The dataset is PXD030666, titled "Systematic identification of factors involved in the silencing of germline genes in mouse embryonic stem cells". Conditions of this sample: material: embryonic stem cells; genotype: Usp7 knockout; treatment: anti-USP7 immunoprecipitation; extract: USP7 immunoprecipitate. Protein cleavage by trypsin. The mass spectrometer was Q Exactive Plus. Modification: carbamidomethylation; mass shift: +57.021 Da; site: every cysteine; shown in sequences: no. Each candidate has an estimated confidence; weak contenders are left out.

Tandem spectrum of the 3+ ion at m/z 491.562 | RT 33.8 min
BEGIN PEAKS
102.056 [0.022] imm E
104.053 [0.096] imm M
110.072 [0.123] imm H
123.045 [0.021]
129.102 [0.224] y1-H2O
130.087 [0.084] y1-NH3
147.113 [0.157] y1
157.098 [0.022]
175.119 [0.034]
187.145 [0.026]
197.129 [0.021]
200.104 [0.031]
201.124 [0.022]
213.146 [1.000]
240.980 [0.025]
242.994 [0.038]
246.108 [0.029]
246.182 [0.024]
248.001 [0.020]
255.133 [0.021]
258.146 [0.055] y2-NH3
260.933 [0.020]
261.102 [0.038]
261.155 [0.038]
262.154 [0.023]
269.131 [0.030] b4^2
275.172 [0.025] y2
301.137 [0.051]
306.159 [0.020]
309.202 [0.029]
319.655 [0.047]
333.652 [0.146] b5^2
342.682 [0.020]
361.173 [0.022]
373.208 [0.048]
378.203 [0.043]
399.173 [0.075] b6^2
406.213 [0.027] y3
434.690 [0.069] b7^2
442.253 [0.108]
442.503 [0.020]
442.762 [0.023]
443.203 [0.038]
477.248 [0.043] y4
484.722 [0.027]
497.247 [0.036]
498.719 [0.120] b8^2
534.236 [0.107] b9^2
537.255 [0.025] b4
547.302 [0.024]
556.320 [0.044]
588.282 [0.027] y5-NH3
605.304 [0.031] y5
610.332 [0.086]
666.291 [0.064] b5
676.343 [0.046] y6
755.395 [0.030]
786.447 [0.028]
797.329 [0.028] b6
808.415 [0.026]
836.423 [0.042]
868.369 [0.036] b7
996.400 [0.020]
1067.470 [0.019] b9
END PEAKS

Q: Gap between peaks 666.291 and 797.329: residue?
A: The observed gap, 131.038, agrees with the residue mass of methionine (M), 131.040.

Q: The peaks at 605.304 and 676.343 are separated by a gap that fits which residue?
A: Subtraction gives 71.039, which matches the residue mass of alanine (A) (71.037).

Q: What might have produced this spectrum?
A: HRNEEMAQAMQK
Match probability: 0.99